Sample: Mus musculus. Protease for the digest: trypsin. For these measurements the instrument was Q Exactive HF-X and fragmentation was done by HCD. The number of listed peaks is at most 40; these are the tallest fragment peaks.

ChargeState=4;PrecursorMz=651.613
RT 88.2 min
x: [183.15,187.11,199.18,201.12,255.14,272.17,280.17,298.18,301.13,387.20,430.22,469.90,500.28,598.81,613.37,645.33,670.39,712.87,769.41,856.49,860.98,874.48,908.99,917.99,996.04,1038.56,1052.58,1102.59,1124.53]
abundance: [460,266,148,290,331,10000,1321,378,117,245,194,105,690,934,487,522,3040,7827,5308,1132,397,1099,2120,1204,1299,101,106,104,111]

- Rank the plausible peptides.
  WSRPGDRILDIDIPLSVGILDPR (high)

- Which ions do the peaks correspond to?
  * 272.17 = y2
* 387.20 = y3
* 500.28 = y4
* 613.37 = y5
* 670.39 = y6
* 856.49 = y8
* 430.22 = b3
* 598.81 = b10^2
* 712.87 = b12^2
* 769.41 = b13^2
* 874.48 = b15^2
* 917.99 = b16^2
* 996.04 = b18^2
* 1052.58 = b19^2
* 255.14 = y2-NH3
* 908.99 = b16-H2O^2
* 187.11 = int. SV
* 201.12 = int. LS
* 280.17 = int. PLS-H2O
* 298.18 = int. PLS

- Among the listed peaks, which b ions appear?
  b3, b10, b12, b13, b15, b16, b18 and b19.